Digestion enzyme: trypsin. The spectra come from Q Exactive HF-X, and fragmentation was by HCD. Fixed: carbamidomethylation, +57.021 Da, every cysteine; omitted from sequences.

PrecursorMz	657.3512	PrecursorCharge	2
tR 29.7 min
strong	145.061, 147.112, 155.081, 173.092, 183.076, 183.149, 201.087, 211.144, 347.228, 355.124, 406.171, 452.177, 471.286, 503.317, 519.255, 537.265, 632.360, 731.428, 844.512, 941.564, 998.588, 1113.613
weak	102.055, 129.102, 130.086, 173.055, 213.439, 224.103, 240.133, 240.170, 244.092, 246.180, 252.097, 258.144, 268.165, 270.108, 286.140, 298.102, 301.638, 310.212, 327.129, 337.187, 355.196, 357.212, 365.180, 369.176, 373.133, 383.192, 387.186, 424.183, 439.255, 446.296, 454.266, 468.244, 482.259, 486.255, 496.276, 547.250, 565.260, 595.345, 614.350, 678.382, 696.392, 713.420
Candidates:
1. EAN(deam)GPIVEGVTVK - 99%
Calculated mass: 1312.6874 Da; Error: +0.3 ppm; Bond coverage: 11 of 12; Neutral mass: 1312.688 Da
What each peak is: 102.055 = a1; 129.102 = y1-H2O; 130.086 = y1-NH3; 145.061 = int N(deam)G-CO; 147.112 = y1; 155.081 = int GP; 173.055 = int N(deam)G; 173.092 = a2; 183.076 = b2-H2O; 183.149 = int PI-CO; 201.087 = b2; 211.144 = int PI; 240.133 = int GVT-H2O; 244.092 = int AN(deam)G; 246.180 = y2; 258.144 = int GVT; 268.165 = int GPI; 270.108 = int N(deam)GP; 286.140 = int VEG; 298.102 = b3-H2O; 310.212 = int PIV; 347.228 = y3; 355.124 = b4-H2O; 357.212 = y7-H2O^2; 373.133 = b4; 383.192 = int N(deam)GPI; 387.186 = int EGVT; 439.255 = int PIVE; 446.296 = y4; 452.177 = b5-H2O; 471.286 = y9^2; 496.276 = int PIVEG; 503.317 = y5; 565.260 = b6-H2O; 595.345 = int PIVEGV; 614.350 = y6-H2O; 632.360 = y6; 713.420 = y7-H2O; 731.428 = y7; 844.512 = y8; 941.564 = y9; 998.588 = y10; 1113.613 = y11